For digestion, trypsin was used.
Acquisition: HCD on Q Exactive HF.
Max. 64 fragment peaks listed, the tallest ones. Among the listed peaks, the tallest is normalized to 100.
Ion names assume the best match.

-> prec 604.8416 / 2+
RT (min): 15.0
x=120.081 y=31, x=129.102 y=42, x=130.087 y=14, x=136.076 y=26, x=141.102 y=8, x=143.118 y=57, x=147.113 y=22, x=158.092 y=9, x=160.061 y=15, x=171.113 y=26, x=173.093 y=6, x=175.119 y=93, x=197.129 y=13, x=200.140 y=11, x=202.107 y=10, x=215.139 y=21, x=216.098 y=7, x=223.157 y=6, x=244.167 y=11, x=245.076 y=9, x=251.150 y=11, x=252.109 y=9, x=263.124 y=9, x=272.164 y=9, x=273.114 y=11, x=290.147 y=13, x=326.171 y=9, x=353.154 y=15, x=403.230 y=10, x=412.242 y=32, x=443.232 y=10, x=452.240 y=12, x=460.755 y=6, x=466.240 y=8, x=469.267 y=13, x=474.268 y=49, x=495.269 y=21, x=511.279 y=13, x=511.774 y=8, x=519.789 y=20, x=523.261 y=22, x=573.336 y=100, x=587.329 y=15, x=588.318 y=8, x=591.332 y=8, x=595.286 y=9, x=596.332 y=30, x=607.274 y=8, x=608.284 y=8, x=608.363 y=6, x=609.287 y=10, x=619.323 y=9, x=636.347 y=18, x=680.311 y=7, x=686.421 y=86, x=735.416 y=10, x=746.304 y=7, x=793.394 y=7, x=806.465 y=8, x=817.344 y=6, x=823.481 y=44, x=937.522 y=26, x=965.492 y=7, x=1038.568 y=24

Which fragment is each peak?
143.12 a2 | 158.09 y1-NH3 | 171.11 b2 | 175.12 y1 | 197.13 internal IT-H2O | 215.14 internal IT | 216.10 internal TN | 223.16 internal HL-CO | 244.17 a3 | 251.15 internal HL | 252.11 internal NH | 272.16 b3 | 290.15 y2 | 353.15 internal TNH | 403.23 y3 | 412.24 y7^2 | 460.76 y8-NH3^2 | 466.24 internal ITNH | 469.27 y8^2 | 474.27 y4 | 495.27 a5 | 511.28 y9-NH3^2 | 519.79 y9^2 | 523.26 b5 | 573.34 y5 | 596.33 precursor-NH3^2 | 619.32 b6-NH3 | 636.35 b6 | 686.42 y6 | 735.42 b7 | 823.48 y7 | 937.52 y8 | 1038.57 y9

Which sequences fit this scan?
- GITNHLVAIDR | near certain

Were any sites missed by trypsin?
None present.